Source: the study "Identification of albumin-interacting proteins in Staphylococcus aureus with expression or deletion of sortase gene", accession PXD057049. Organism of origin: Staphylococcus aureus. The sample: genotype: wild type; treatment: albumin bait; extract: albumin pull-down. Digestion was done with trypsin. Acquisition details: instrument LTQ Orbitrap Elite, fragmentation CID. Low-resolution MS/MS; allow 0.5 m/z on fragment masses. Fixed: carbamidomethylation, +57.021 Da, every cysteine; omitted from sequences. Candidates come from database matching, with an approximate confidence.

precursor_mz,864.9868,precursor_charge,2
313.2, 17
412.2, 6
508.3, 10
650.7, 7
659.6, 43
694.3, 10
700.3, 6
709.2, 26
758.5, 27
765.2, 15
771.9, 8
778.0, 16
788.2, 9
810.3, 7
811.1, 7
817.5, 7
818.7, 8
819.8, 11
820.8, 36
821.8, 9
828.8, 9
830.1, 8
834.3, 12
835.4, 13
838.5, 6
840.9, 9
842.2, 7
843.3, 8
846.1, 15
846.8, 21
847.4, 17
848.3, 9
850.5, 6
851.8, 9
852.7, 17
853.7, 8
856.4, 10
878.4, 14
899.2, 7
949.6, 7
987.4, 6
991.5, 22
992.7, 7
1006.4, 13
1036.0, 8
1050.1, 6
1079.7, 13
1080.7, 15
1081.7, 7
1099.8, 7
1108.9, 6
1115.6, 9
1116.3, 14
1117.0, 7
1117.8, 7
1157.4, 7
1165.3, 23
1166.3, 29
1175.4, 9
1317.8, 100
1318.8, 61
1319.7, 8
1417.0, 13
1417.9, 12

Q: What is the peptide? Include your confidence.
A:
1) NVVVPTKIIAGEFGER (very high, 99%)

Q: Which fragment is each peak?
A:
b3: 313.2
b4: 412.2
y4: 508.3
y12^2: 659.6
y6: 694.3
y13^2: 709.2
y14^2: 758.5
y7: 765.2
b15^2: 778.0
y8: 878.4
y9: 991.5
y9 M+1: 992.7
y12: 1317.8
y12 M+1: 1318.8

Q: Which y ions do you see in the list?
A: y4, y6, y7, y8, y9, y12, y13 and y14.

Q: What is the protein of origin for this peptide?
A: Alpha/beta hydrolase (QU38_10090, A0AA40JM69), residues 198 to 213; number of other genes with the same peptide: 5.

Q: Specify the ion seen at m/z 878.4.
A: m/z 878.4 is identified as y8, representing the last 8 residues (IAGEFGER), charge 1+.